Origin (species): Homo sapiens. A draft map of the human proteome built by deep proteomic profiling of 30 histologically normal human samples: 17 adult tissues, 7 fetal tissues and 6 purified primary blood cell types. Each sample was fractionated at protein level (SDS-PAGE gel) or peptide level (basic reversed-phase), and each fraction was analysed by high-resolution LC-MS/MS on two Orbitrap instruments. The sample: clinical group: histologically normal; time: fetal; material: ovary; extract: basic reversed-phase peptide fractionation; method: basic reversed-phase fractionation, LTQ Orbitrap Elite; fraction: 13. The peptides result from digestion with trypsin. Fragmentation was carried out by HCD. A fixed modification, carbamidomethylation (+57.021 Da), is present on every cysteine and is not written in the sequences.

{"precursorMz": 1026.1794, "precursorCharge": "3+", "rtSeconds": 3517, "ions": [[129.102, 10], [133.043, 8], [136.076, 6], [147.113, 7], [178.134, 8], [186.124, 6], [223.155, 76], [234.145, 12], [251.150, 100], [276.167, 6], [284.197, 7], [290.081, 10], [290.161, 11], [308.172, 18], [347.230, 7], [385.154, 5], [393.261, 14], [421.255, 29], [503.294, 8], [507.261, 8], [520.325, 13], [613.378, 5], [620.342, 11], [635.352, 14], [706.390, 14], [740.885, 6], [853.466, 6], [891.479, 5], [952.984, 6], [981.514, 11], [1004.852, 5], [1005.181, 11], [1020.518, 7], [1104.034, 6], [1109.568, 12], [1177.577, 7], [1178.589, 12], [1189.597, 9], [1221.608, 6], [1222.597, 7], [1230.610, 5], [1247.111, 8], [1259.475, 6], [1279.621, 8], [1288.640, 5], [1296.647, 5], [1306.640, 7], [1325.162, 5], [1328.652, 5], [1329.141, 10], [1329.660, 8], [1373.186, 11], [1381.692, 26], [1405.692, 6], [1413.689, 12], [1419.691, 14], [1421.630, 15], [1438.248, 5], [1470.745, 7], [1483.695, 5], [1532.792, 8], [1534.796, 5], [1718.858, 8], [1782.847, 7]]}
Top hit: HLGIVDAFQQGKADLSAM[Oxidation]SAERDLCLSK
Conf.: near certain, 99%
Not ruled out: -
Formula: C130H214N38O44S2
Error: +1.5 ppm
Explained intensity: 74%
Bond coverage: 20 of 27
Source protein: Serpin B9 (SERPINB9, P50453)
Location: 286-313
Measured neutral mass: 3075.516 Da
Fragment matches: 251.150 = b2 | 223.155 = a2 | 421.255 = b4 | 1381.692 = y26-CH4SO++ | 308.172 = b3 | 635.352 = b6 | 706.390 = b7 | 1419.691 = y13-CH4SO | 393.261 = a4 | 520.325 = b5 | 1178.589 = y10 | 1413.689 = y26++ | 234.145 = y2 | 1109.568 = b10 | 1005.181 = precursor-CH4SO+++ iso1 | 290.161 = b3-H2O | 620.342 = y5 | 981.514 = b9 | 129.102 = y1-H2O | 1189.597 = y22-CH4SO++ | 133.043 = imm. C(cam) | 507.261 = y4 | 1177.577 = y21-NH3++ | 147.113 = y1 | 284.197 = internal LGI | 1020.518 = y8 | 347.230 = y3 | 1782.847 = y16 | 853.466 = b8 | 186.124 = internal GK | 1221.608 = y22++ | 740.885 = b14++ | 1104.034 = y20-NH3++ | 891.479 = y7 | 1328.652 = y24++ | 1004.852 = precursor-CH4SO+++ | 1296.647 = y24-CH4SO++ | 1483.695 = y13